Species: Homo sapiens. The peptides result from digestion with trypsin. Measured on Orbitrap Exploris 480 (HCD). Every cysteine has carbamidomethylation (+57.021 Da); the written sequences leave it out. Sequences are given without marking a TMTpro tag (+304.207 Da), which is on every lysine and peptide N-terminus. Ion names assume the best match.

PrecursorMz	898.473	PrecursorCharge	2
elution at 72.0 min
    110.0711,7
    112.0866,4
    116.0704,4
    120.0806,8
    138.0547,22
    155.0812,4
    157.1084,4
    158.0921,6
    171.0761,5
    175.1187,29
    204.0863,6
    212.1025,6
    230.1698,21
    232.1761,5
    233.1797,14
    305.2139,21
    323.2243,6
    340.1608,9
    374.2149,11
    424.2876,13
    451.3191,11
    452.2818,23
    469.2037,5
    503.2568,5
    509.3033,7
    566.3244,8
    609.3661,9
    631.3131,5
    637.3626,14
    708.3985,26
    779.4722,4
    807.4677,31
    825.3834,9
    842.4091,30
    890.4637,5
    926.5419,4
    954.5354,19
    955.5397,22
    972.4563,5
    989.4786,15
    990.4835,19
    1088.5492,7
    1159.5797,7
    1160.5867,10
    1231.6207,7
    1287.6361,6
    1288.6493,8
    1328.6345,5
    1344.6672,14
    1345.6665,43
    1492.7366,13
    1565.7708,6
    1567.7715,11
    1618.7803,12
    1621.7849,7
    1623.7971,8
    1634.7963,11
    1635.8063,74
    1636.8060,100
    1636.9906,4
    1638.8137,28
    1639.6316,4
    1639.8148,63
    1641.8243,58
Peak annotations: 175.1187: y1, 374.2149: y3, 503.2568: y4, 631.3131: y5, 842.4091: y7, 989.4786: y8, 1088.5492: y9, 1159.5797: y10, 1287.6361: y12, 1344.6672: y13, 452.2818: b1, 509.3033: b2, 566.3244: b3, 637.3626: b4, 708.3985: b5, 807.4677: b6, 954.5354: b7, 157.1084: y1-H2O, 158.0921: y1-NH3, 825.3834: y7-NH3, 972.4563: y8-NH3, 424.2876: a1, 609.3661: a4, 779.4722: a6, 926.5419: a7, 340.1608: int. PNQ, 469.2037: int. PNQE, 112.0866: immonium R-NH3, 120.0806: immonium F, 305.2139: cleaved tag, 955.5397: b7 iso1, 1288.6493: y12 iso1
Peptide call: FGGAAVFPNQEQAR, probability 0.99
Molecular formula: C74[13C]7H123N21[15N]2O23
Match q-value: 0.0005
Neutral mass: 1794.931 Da